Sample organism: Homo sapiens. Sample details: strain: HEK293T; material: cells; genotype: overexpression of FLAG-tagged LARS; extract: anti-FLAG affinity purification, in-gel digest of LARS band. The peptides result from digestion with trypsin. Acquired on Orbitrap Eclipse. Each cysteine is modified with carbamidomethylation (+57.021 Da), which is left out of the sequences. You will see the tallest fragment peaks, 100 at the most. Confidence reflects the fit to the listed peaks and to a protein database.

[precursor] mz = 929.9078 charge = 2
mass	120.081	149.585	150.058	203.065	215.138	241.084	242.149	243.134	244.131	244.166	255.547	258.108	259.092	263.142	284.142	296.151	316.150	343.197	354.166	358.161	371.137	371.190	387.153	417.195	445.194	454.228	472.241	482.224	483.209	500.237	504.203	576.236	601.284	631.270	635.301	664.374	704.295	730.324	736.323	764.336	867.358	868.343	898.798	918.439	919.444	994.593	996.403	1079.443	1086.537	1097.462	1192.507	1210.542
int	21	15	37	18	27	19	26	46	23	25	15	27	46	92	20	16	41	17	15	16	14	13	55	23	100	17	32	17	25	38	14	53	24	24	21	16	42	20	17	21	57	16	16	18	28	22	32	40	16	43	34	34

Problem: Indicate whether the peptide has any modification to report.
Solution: None.

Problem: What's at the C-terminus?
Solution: M (methionine).

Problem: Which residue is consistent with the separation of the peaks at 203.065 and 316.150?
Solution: Observed 113.085, residue mass 113.084, matched to leucine or isoleucine (L/I).

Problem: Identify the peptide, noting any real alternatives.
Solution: SDLEMQYETLQEELM
Chance of being right: 99%
Competing matches: none

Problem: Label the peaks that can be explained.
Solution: 150.058 y(1)+, 263.142 y(2)+, 203.065 b(2)+, 316.150 b(3)+, 445.194 b(4)+, 576.236 b(5)+, 704.295 b(6)+, 867.358 b(7)+, 996.403 b(8)+, 1097.462 b(9)+, 1210.542 b(10)+, 631.270 y(5)-H2O+, 1079.443 b(9)-H2O+, 1192.507 b(10)-H2O+, 215.138 internal TL, 241.084 internal EE-H2O, 242.149 internal LQ, 243.134 internal LE, 258.108 internal QE, 259.092 internal EE, 343.197 internal TLQ, 358.161 internal DLE, 387.153 internal QEE, 472.241 internal ETLQ, 500.237 internal LQEE